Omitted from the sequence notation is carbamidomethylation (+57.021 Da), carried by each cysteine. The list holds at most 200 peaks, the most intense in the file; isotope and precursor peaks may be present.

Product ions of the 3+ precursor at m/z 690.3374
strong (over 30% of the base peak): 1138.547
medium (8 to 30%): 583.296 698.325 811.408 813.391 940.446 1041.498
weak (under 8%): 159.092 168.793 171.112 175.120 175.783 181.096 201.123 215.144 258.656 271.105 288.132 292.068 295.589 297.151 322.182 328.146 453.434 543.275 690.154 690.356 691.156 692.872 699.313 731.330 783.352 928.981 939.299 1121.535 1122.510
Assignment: WTSLENVTPTELDNFFR [very high]
Mods: none
Precursor mass error: +0.1 ppm
Cleavages seen: 10 of 16
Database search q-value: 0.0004
Species: Flavobacterium johnsoniae
Measured neutral mass: 2067.990 Da
Stretches of unproven order: W1-T2, S3-N6, V7-T8, N14-F15
Fragment assignments: 159.092 -> W immonium, 175.120 -> y1, 201.123 -> int(SL), 288.132 -> b2, 322.182 -> y2, 583.296 -> y4, 698.325 -> y5, 731.330 -> b6, 811.408 -> y6, 940.446 -> y7, 1041.498 -> y8, 1121.535 -> y9-NH3, 1138.547 -> y9

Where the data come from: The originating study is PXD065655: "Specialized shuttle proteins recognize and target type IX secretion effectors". Derived from Flavobacterium johnsoniae. Recorded for this sample: strain: CJ1827 (streptomycin-resistant derivative of ATCC 17061); material: cell lysate; medium: Casitone Yeast Extract (CYE); extract: anti-GFP co-immunoprecipitation after DSSO cross-linking. The proteins had been digested by trypsin. Instrument of acquisition: Q Exactive Plus. Multiply charged fragments may be listed at their singly charged m/z, since the data were charge-deconvoluted.